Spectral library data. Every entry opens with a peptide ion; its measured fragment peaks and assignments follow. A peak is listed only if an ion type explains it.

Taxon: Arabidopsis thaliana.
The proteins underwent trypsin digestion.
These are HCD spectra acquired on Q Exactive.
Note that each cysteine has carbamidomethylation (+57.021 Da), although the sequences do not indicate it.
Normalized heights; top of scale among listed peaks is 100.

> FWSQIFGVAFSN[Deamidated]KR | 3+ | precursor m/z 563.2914
120.081 100 Imm-F
159.091 17 Imm-W
175.119 13 y1
205.097 4 internal-FG
216.097 53 internal-SQ
303.213 74 y2
304.165 3 internal-FGV
306.160 36 a2
329.182 18 internal-SQI
334.154 24 b2
362.194 4 y6++
418.240 7 y3
505.275 18 y4
513.772 6 y9++
570.314 7 y10++
625.839 3 y11-NH3++
634.332 5 y11++
652.343 20 y5
662.324 4 b5
677.859 12 y12++
723.380 36 y6
822.438 6 y7
879.471 29 y8
1026.538 33 y9
1139.625 12 y10
Confidence: 0.99